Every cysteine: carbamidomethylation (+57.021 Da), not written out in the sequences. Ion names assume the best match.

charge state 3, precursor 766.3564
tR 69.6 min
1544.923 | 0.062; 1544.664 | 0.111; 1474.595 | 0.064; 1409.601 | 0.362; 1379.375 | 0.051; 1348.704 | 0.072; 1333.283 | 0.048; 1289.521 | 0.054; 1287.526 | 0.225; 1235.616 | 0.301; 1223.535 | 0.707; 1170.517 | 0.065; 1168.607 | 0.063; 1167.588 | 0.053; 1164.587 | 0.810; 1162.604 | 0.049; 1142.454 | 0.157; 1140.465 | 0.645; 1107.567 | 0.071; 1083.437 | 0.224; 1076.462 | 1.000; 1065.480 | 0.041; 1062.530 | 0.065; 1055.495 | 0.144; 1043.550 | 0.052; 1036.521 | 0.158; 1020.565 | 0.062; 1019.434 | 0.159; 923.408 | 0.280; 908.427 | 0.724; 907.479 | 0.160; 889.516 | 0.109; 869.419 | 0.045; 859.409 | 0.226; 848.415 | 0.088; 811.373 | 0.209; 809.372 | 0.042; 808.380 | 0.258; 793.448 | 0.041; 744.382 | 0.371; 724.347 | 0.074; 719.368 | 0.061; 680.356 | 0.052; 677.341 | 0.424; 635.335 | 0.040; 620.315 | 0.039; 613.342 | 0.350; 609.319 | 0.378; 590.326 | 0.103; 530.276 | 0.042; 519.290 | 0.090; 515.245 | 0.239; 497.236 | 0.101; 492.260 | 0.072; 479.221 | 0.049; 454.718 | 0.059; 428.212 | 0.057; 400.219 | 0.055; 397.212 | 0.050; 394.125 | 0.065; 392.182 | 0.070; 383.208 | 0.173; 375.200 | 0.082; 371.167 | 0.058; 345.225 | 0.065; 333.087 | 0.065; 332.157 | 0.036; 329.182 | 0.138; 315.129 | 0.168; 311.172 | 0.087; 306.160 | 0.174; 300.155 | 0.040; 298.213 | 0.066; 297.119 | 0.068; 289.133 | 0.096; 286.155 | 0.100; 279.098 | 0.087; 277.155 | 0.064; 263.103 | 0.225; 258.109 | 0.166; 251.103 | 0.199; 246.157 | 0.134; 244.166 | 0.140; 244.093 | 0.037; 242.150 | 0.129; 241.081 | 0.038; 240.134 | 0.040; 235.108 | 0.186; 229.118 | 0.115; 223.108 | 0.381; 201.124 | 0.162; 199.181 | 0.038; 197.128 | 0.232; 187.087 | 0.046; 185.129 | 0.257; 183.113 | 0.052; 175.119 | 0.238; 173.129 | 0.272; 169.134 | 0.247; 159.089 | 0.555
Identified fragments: y1 = 175.12, y2 = 246.16, y3 = 345.23, y4 = 492.26, y5 = 620.32, y6 = 677.34, y7 = 808.38, y8 = 923.41, y9 = 1083.44, y10 = 1140.47, y11 = 1287.53, b2 = 201.12, b3 = 329.18, b5 = 515.25, y6-64 = 613.34, y7-64 = 744.38, y8-64 = 859.41, y9-64 = 1019.43, y10-64 = 1076.46, y11-64 = 1223.54, y12-64 = 1409.60, b2-18 = 183.11, b3-18 = 311.17, b5-18 = 497.24, a2 = 173.13, int(QEG-18) = 297.12, int(EGI) = 300.16, int(QEG) = 315.13, int(GCD) = 333.09, int(PVW) = 383.21, int(IQEG) = 428.21, int(PVWF) = 530.28, immonium W = 159.09
Potential peptides:
- SIQEGIPVWFGCDMGQM(ox)VAR, high
Modifications: oxidation on M17 | Formula: C99H153N27O30S3 | Monoisotopic mass: 2296.0439 Da | Precursor mass error: +1.5 ppm | Neutral mass: 2296.047 Da

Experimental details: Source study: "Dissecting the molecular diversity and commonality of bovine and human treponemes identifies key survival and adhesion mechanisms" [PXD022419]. Experimental condition: organism: Treponema phagedenis; material: cell pellet. Protease used: trypsin. The peptides were measured on Q Exactive.